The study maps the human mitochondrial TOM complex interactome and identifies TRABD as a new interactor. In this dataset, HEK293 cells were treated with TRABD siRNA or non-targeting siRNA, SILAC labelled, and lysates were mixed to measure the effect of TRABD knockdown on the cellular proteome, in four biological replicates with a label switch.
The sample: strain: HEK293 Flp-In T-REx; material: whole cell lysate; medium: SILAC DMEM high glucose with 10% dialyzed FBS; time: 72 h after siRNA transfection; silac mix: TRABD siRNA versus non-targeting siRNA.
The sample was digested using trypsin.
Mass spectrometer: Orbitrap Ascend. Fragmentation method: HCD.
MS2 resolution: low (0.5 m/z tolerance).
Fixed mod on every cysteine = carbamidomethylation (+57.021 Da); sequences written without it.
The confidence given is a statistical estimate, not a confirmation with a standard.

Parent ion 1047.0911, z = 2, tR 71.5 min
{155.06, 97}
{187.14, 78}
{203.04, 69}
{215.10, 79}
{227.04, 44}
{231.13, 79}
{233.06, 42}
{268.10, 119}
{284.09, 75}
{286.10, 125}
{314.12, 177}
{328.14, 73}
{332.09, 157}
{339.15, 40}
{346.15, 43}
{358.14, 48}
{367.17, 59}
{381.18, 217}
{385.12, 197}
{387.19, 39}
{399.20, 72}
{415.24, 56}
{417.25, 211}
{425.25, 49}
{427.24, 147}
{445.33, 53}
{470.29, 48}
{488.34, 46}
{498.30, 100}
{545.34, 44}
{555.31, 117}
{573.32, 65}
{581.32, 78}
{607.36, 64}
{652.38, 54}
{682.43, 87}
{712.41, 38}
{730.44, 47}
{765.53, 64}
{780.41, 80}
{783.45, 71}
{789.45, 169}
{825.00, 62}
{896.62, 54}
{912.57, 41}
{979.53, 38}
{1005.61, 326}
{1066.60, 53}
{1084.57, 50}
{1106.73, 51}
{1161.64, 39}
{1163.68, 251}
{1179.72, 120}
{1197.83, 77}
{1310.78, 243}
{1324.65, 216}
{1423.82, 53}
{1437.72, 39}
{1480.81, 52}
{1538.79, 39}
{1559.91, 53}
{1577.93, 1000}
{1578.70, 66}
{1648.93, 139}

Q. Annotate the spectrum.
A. 155.06: y1+ +K[Label:13C(6)15N(2)], 284.09: y2+ +E, 381.18: y3+ +P, 581.32: y5+ +SL, 682.43: y6+ +T, 1005.61: y9+ +PLL, 1106.73: y10+ +T, 1163.68: y11+ +G, 1310.78: y12+ +F, 1423.82: y13+ +L, 712.41: y13++, 1480.81: y14+ +G, 1577.93: y15+ +P, 789.45: y15++, 1648.93: y16+ +A, 825.00: y16++, 231.13: b2+ +VM, 332.09: b3+ +T, 445.33: b4+ +I, 783.45: b8+, 573.32: y11-H2O++, 1559.91: y15-H2O+, 780.41: y15-H2O++, 314.12: b3-H2O+, 427.24: b4-H2O+, 498.30: b5-H2O+, 652.38: b7-H2O+, 765.53: b8-H2O+, 912.57: b9-H2O+, 203.04: a2+, 417.25: a4+, 488.34: a5+

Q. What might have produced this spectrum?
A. VMTIAPGLFGTPLLTSLPEK[Label:13C(6)15N(2)]
Probability: 0.99

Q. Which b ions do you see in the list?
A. b2, b3, b4 and b8.